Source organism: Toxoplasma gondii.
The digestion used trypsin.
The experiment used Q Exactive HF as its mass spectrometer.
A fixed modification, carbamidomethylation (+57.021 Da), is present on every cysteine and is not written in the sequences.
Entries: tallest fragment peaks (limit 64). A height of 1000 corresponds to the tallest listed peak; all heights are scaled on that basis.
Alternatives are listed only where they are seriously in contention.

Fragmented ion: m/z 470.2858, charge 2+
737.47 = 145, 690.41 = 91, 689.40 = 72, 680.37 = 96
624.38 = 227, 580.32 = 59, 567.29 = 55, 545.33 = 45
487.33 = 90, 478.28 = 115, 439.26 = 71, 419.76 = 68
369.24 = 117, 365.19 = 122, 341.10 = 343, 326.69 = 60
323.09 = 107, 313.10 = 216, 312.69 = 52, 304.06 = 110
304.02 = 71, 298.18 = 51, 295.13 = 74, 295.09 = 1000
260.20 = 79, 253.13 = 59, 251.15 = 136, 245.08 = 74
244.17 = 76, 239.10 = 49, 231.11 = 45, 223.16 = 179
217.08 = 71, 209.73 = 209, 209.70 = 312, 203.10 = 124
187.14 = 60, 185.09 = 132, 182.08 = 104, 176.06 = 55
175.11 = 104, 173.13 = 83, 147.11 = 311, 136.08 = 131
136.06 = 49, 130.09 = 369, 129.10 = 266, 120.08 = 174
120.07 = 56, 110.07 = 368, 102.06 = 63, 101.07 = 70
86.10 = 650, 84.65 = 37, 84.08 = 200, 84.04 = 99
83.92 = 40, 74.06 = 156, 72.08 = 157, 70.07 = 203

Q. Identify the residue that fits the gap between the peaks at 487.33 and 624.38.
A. The spacing comes out at 137.05. That corresponds to histidine (H), residue mass 137.06.

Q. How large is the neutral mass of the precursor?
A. 938.557 Da, which is the difference m/z − 1.00728 multiplied by 2.

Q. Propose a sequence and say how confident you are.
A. TTLHNLLK
Reliability: high

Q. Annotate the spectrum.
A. a1 = 74.06, immonium K-NH3 = 84.08, immonium L/I = 86.10, immonium H = 110.07, y1-H2O = 129.10, y1-NH3 = 130.09, y1 = 147.11, a2 = 175.11, b2-H2O = 185.09, b2 = 203.10, y4 2+ = 244.17, y2 = 260.20, b3-H2O = 298.18, y5 2+ = 312.69, LHN internal = 365.19, y6 2+ = 369.24, y7 2+ = 419.76, LHNL internal = 478.28, y4 = 487.33, b5 = 567.29, y5 = 624.38, b6 = 680.37, y6 = 737.47

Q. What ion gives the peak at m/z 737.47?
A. The annotation at m/z 737.47 is y6, which stands for the last 6 residues (LHNLLK), charge 1+.

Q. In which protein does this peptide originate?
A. Proteasome subunit beta type 1, putative (TGME49_290005, S8F038), residues 209 to 216.

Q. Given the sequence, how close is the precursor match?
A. Theoretical m/z = 470.2847, thus error = +2.3 ppm.

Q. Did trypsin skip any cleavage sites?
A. It has none.